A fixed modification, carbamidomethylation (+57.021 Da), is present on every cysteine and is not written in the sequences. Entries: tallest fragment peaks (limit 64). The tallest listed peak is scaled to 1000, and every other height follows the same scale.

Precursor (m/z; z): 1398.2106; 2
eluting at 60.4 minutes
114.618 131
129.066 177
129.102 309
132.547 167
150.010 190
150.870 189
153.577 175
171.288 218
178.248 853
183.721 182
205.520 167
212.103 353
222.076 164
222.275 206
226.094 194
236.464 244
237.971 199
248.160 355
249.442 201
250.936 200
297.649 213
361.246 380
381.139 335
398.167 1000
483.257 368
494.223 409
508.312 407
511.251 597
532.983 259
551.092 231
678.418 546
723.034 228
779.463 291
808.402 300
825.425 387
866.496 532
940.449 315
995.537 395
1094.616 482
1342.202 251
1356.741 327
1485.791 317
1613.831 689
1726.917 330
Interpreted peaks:
y2	248.160
y3	361.246
y4	508.312
y6	678.418
y7	779.463
y8	866.496
y9	995.537
y10	1094.616
y12	1356.741
y13	1485.791
y15	1613.831
y16	1726.917
b2	212.103
b4	398.167
b5	511.251
b7	825.425
b8	940.449
y1-H2O	129.102
b4-NH3	381.139
b5-NH3	494.223
b7-NH3	808.402
a5	483.257
int. GA	129.066
Ranked matches: {"NPADLKWDEIGAEYVVESTGLFLTK": "very high"}
PTMs: none
Calculated monoisotopic mass: 2794.4065 Da
Intensity explained: 66%
Backbone bonds with an ion: 17 of 24
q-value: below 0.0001
Observed mass: 2794.407 Da

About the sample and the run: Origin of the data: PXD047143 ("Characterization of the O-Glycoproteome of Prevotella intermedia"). Sample: Prevotella intermedia ATCC 25611 = DSM 20706. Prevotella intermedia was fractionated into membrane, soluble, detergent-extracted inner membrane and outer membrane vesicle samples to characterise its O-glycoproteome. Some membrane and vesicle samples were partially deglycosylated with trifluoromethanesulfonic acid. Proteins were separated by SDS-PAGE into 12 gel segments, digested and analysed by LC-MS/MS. Sample conditions: strain: ATCC 25611. The peptides result from digestion with trypsin. Acquisition was done on Orbitrap Fusion Lumos.